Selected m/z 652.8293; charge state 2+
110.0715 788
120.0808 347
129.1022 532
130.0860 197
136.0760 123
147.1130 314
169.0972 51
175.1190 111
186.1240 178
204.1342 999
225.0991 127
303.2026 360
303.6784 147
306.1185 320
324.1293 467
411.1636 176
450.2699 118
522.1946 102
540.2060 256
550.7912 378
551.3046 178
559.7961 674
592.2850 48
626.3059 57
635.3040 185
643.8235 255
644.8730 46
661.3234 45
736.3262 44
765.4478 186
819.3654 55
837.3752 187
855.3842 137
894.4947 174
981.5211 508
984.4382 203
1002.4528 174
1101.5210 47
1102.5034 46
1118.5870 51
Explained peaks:
y1 +K 147.1130
y2 +G 204.1342
y3 +V 303.2026
y4 +F 450.2699
y7 +ITT 765.4478
y8 +E 894.4947
y9 +S 981.5211
y10 +H 1118.5870
y10^2 559.7961
b3 +GEH 324.1293
b4 +S 411.1636
b5 +E 540.2060
b8 +ITT 855.3842
b9 +F 1002.4528
b10 +V 1101.5210
y1-H2O 129.1022
y1-NH3 130.0860
y2-H2O 186.1240
y10-H2O^2 550.7912
b3-H2O 306.1185
b5-H2O 522.1946
b7-H2O 736.3262
b8-H2O 837.3752
b9-H2O 984.4382
precursor-H2O^2 643.8235
internal HS 225.0991
imm H 110.0715
imm F 120.0808
Hits:
#1 GEHSEITTFVGK: 0.99
Modifications: none
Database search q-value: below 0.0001
Neutral mass: 1303.644 Da
Residues the ladder does not order: G1-E2, I6-T8

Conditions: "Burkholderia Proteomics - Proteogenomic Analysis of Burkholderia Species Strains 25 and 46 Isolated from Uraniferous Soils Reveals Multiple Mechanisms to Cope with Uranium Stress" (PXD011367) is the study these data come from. Source organism: Burkholderia sp. H5.7(2011). Two Burkholderia strains isolated from uranium-contaminated soil were grown in microcosms with or without uranyl nitrate to study how they cope with uranium stress. Cell proteomes from treated and untreated cultures at day 1, the time of maximum uranium depletion, were compared by label-free shotgun proteomics alongside genome sequencing. Proteins were proteolysed with trypsin. The instrument in this experiment was Q Exactive.